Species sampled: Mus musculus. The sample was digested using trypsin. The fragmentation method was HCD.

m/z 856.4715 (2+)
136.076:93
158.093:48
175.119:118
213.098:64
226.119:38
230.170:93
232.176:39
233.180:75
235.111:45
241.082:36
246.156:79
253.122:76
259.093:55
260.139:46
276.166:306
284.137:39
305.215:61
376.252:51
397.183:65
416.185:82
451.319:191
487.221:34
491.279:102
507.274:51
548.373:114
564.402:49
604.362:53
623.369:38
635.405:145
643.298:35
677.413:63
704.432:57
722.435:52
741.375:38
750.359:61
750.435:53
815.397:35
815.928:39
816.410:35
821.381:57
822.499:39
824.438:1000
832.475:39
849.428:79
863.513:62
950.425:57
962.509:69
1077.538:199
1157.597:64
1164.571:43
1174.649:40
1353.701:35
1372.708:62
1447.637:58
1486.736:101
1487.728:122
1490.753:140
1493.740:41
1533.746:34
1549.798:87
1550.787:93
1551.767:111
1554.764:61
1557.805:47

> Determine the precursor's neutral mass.
It is 1710.928 Da, since (m/z − 1.00728) × 2 gives that value.

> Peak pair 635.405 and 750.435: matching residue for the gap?
The gap equals 115.030 and corresponds to aspartate (D), which has a residue mass of 115.027.

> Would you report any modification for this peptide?
Yes, the peptide bears a TMTpro tag on the N-terminus and a TMTpro tag on K10.

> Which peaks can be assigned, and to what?
305.215 [cleaved tag], 451.319 [y1], 507.274 [b2], 548.373 [y2], 635.405 [y3], 750.359 [b4], 750.435 [y4], 849.428 [b5], 863.513 [y5], 962.509 [b6], 1077.538 [b7], 1164.571 [b8]

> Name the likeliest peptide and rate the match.
[+304.2071]-SDENVLDSPK[+304.2071] (99%)

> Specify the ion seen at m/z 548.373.
m/z 548.373 corresponds to y2, i.e. the last 2 residues (PK), charge 1+.

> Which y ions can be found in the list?
y1, y2, y3, y4 and y5.